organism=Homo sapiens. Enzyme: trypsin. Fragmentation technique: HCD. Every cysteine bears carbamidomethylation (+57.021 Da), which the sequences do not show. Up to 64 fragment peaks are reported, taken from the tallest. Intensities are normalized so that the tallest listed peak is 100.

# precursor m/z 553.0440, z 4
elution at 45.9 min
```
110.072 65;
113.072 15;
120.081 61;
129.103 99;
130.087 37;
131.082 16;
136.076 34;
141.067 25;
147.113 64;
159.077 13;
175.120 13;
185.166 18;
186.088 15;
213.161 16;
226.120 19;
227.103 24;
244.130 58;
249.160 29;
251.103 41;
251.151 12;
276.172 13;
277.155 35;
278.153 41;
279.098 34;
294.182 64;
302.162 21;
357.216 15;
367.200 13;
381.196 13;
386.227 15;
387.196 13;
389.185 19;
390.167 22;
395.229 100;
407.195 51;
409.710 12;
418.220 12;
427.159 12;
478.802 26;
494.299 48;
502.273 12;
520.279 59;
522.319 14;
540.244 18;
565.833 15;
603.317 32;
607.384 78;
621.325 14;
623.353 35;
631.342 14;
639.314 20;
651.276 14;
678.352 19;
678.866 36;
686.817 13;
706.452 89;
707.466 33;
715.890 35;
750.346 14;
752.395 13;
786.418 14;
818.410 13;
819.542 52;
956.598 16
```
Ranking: {"KDYLTGTGQDSSHLVLVTFK": "99%"}
Chemical formula: C99H157N25O32 | Monoisotopic mass: 2208.1426 Da | Bond coverage: 17 of 19 | Source protein: WD repeat and coiled-coil-containing protein (WDCP, Q9H6R7) | Protein positions: 306-325 | Species: Homo sapiens | Measured neutral mass: 2208.147 Da | Order taken from the database: K1-D2, G8-Q9
Labelled peaks: imm. H = 110.072, imm. F = 120.081, y1-H2O = 129.103, y1-NH3 = 130.087, int TG-CO = 131.082, imm. Y = 136.076, int TG-H2O = 141.067, y1 = 147.113, int TG = 159.077, int LV-CO = 185.166, int GQ = 186.088, int LV = 213.161, b2-H2O = 226.120, b2-NH3 = 227.103, b2 = 244.130, int DY-CO = 251.103, int HL = 251.151, y2-H2O = 276.172, y2-NH3 = 277.155, int DY = 279.098, y2 = 294.182, b5-H2O++ = 302.162, b7-H2O++ = 381.196, b3-H2O = 389.185, b3-NH3 = 390.167, y3 = 395.229, b3 = 407.195, b8-H2O++ = 409.710, int DSSH = 427.159, y8++ = 478.802, y4 = 494.299, b4-H2O = 502.273, b4 = 520.279, y9++ = 522.319, y10++ = 565.833, b5-H2O = 603.317, y5 = 607.384, b5 = 621.325, y11++ = 623.353, b6 = 678.352, y12-NH3++ = 678.866, b13-H2O++ = 686.817, y6 = 706.452, y13++ = 715.890, y15-NH3++ = 786.418, b8-H2O = 818.410, y7 = 819.542, y8 = 956.598